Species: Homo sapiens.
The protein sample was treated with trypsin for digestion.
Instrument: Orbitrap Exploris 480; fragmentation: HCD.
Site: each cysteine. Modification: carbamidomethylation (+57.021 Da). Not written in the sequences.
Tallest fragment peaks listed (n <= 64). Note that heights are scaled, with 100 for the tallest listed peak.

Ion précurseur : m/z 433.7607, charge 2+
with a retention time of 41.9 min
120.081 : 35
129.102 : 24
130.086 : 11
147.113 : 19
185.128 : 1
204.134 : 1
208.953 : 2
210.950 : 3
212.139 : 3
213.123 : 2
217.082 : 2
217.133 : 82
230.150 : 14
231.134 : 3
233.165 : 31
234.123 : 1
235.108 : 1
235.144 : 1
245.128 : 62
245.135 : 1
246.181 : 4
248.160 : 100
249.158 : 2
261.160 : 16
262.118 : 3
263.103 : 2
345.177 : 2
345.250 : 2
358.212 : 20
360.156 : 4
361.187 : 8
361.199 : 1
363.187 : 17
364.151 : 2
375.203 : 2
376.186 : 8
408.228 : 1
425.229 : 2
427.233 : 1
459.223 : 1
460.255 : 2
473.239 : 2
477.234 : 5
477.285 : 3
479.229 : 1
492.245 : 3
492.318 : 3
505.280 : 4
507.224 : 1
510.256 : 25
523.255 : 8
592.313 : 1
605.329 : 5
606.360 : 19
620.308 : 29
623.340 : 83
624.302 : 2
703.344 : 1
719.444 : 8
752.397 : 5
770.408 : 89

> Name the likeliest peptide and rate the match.
FINFVVK, almost certain, 99%

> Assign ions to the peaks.
120.081 = imm F, 129.102 = y1-18, 130.086 = y1-17, 147.113 = y1, 233.165 = a2, 246.181 = y2, 261.160 = b2, 345.250 = y3, 375.203 = b3, 492.318 = y4, 606.360 = y5, 719.444 = y6

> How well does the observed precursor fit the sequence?
The m/z calculates to 433.7604, so the error is +0.8 ppm.

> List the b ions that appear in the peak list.
b2 and b3.